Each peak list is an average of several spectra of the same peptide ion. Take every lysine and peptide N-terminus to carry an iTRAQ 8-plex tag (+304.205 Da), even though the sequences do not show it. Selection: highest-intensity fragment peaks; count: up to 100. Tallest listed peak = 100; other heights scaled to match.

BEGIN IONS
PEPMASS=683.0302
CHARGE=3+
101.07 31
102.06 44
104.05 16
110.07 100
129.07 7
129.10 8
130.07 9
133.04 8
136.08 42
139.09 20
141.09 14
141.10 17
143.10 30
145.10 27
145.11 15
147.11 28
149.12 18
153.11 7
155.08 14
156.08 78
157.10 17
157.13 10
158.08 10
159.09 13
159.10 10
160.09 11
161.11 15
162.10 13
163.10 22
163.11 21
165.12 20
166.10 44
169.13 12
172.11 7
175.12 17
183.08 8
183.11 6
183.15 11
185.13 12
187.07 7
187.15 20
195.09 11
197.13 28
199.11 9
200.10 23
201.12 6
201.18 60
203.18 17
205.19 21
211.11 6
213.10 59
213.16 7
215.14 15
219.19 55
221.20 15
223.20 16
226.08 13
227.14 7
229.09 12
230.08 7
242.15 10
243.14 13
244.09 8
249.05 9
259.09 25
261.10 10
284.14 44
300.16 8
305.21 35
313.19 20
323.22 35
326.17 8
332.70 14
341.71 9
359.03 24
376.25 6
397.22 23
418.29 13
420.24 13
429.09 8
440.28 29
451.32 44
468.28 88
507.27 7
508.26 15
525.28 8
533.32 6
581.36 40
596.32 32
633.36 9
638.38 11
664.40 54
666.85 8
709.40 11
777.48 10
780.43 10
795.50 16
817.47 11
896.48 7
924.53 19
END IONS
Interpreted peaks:
101.07  immonium Q
102.06  immonium E
110.07  immonium H
136.08  immonium Y
156.08  y1
195.09  y2-H2O
199.11  y4++
213.10  y2
242.15  int(LAG)
284.14  y3
300.16  int(DAL)
305.21  whole tag
313.19  int(LAQ)
397.22  y4
440.28  a1
468.28  b1
508.26  y5-NH3
525.28  y5
581.36  b2
596.32  y6
664.40  b3-H2O
709.40  y7
777.48  b4-H2O
780.43  y8
795.50  b4
924.53  b5
Best candidate: YITIENNDALAQLAGH
Confidence: near certain
Molecular formula: C83[13C]7H143N24[15N]O29 | Matched intensity: 42% | Bond coverage: 12 of 15 | Source protein: Fumarate and nitrate reduction regulatory protein (fnr, P0A9E5) | Position in protein: 230-245 | Species: Escherichia coli

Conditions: Sample origin: Escherichia coli. Ions fragmented via HCD.